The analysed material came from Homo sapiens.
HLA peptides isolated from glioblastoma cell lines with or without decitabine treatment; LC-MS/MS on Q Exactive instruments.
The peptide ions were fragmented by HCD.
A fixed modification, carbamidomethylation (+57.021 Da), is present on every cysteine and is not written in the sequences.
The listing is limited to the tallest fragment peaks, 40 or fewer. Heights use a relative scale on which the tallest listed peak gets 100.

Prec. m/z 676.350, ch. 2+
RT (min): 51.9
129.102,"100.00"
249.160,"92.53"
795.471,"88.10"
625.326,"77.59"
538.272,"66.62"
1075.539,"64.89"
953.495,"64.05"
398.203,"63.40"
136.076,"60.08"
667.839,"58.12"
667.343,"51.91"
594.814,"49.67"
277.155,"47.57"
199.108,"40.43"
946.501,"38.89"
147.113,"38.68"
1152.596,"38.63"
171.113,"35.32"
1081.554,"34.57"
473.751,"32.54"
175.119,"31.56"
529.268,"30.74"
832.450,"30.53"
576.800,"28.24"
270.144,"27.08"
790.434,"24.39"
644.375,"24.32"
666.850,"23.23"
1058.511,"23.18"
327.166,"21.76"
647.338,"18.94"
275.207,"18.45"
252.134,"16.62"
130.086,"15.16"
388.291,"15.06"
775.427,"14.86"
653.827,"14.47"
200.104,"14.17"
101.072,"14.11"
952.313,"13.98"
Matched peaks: 249.16 (a2), 538.27 (y9^2), 1075.54 (y9), 136.08 (Imm-Y), 667.84 (p-NH3^2), 667.34 (p-H2O^2), 594.81 (y10^2), 277.16 (b2), 946.50 (y8), 473.75 (y8^2), 175.12 (y1), 529.27 (y9-H2O^2), 832.45 (y7), 1058.51 (y9-NH3), 647.34 (y5), 775.43 (y6)
Suggested sequence: YLENGKETLQ[+0.9840]R
Assignment confidence: 99%
Other possibilities: n/a
Bonds covered: 7 of 10 | Precursor neutral mass: 1350.685 Da | Order taken from the database: E7-Q10